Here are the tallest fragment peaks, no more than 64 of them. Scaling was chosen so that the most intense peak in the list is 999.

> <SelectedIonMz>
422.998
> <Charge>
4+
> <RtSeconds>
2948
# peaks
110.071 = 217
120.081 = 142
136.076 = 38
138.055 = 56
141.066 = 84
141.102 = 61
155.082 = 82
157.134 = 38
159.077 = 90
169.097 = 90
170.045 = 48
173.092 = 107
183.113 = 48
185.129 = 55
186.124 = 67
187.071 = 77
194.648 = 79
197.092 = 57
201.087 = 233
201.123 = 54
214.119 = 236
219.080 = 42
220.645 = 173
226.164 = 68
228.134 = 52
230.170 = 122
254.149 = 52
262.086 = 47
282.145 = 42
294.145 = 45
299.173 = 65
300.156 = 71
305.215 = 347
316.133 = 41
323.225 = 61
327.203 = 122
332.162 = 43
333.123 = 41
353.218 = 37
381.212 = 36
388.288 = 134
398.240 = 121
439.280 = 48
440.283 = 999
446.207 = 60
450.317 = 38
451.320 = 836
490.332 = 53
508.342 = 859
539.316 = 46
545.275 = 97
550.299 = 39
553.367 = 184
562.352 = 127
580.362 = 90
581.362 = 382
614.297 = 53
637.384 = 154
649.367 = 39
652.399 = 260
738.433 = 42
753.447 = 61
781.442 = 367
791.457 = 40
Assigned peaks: 451.320 (y1 +K[+304.2071]), 226.164 (y1(2+)), 580.362 (y2 +E), 637.384 (y3 +G), 738.433 (y4 +T), 581.362 (b2 +[+304.2071]-YL), 652.399 (b3 +A), 781.442 (b4 +E), 562.352 (y2-H2O), 791.457 (y5-H2O), 440.283 (a1), 553.367 (a2), 753.447 (a4), 141.066 (int(TG-H2O)), 155.082 (int(AT-H2O)), 157.134 (int(LA-CO)), 159.077 (int(TG)), 173.092 (int(AT)), 185.129 (int(LA)), 187.071 (int(GE)), 201.087 (int(AE)), 282.145 (int(AEV-H2O)), 300.156 (int(AEV)), 136.076 (Imm-Y), 305.215 (cleaved tag)
Top candidate: [+304.2071]-YLAEVATGEK[+304.2071]
ID confidence: 0.99
Matched intensity: 57%; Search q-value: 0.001; From protein: 14-3-3 protein gamma (Ywhag, P61983); Protein positions: 133-142; Precursor neutral mass: 1687.963 Da

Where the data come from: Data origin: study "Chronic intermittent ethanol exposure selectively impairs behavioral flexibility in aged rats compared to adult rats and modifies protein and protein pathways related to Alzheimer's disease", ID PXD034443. The sample analysed here came from Rattus norvegicus. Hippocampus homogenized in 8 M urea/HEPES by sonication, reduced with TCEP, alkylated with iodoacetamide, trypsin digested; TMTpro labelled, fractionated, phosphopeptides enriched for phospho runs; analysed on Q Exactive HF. Sample details: material: hippocampus; time: young adult (8 weeks old at start); tmt mix: ethanol gavage and water gavage rats; fraction: 5. Protease: trypsin. Measurements were performed with Q Exactive HF as the instrument.